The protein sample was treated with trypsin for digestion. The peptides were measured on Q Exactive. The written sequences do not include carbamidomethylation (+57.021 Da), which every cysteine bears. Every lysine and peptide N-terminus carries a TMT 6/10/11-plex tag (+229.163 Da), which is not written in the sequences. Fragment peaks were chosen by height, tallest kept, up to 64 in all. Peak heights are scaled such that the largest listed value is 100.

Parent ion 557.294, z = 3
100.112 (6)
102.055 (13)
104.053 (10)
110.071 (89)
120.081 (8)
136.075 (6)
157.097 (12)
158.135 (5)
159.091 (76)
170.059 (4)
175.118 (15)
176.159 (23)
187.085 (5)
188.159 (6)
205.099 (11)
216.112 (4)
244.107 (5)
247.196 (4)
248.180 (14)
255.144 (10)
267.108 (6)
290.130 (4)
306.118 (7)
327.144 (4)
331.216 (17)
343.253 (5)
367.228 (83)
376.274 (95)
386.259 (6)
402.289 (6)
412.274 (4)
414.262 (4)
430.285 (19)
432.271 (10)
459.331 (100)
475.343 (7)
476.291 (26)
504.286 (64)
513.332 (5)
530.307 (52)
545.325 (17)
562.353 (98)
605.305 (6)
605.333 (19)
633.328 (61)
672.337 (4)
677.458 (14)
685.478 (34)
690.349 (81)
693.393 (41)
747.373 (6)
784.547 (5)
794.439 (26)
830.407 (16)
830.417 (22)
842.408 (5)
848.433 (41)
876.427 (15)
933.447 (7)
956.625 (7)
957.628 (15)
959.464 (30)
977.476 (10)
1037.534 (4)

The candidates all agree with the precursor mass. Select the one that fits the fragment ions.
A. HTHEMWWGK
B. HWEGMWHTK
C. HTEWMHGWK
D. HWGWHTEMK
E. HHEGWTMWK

It's E: HHEGWTMWK.

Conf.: very high, 99%
Assignments:
immonium E: 102.06
immonium M: 104.05
immonium H: 110.07
immonium W: 159.09
int GW-CO: 216.11
int GW: 244.11
int HE: 267.11
b1: 367.23
y1: 376.27
a2: 476.29
b2: 504.29
y2-NH3: 545.33
y2: 562.35
a3: 605.33
b3: 633.33
b4-H2O: 672.34
b4: 690.35
y3: 693.39
y4: 794.44
a5: 848.43
b5: 876.43
b6-H2O: 959.46
b6: 977.48
y6: 1037.53